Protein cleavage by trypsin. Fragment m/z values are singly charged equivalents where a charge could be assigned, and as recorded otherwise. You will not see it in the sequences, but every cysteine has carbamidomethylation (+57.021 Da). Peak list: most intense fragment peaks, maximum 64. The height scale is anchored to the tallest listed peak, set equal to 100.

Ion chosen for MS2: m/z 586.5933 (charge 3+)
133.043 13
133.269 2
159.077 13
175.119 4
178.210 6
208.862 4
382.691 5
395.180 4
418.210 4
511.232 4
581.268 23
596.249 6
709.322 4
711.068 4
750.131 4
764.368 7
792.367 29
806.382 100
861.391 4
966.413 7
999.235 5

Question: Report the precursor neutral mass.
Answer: Taking the proton mass 1.00728 off the m/z and then multiplying by 3 gives 1756.758 Da.

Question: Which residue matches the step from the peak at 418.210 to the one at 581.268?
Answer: Peak-to-peak difference 163.058; matches tyrosine (Y), residue mass 163.063.

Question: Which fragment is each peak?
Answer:
mz,ion
133.043,imm(C(cam))
159.077,a2
175.119,y1
395.180,y6-NH3²⁺
418.210,y3
581.268,y4
596.249,b6
709.322,y5
764.368,a8
792.367,b8
806.382,y6
966.413,y7

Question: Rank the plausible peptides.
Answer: DASQHGPVCPQYNER
Match confidence: confident, 99%

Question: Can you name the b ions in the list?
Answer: b6 and b8.

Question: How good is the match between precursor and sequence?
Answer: Theoretical m/z = 586.5935, thus error = -0.4 ppm.

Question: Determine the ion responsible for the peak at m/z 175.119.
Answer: The signal at m/z 175.119 is annotated y1: the last residue (R), charge 1+.

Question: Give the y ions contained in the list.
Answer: y1, y3, y4, y5, y6 and y7.